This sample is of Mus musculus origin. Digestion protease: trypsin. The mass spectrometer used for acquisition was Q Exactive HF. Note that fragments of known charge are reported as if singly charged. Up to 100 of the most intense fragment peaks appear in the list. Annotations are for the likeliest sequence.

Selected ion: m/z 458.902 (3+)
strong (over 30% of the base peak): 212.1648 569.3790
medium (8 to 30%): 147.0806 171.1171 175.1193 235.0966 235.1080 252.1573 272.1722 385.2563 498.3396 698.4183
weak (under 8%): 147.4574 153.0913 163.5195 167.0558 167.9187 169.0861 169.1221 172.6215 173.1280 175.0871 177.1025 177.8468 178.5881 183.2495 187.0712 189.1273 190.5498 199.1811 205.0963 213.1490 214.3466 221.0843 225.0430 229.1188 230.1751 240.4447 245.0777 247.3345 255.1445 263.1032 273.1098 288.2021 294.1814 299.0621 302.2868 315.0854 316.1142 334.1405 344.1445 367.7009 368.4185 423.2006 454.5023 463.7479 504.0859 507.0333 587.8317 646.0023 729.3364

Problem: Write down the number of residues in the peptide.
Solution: Number of residues: 12.

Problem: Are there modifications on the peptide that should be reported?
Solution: No, there is none to report.

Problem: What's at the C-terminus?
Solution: Residue: arginine (R).

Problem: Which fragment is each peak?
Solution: [(175.1193, "y(1)"), (235.1080, "a(2)"), (255.1445, "y(2)-NH3"), (263.1032, "b(2)"), (272.1722, "y(2)"), (316.1142, "int. ADE"), (334.1405, "b(3)"), (344.1445, "int. DEV"), (385.2563, "y(3)"), (498.3396, "y(4)"), (569.3790, "y(5)"), (698.4183, "y(6)")]

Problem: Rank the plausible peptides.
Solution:
1. DFADEVEAIIPR, 99%

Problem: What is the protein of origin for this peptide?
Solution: Ribonuclease P protein subunit p38 (Rpp38, Q80UU2), residues 183 to 194.

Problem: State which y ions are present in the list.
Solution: y1, y2, y3, y4, y5 and y6.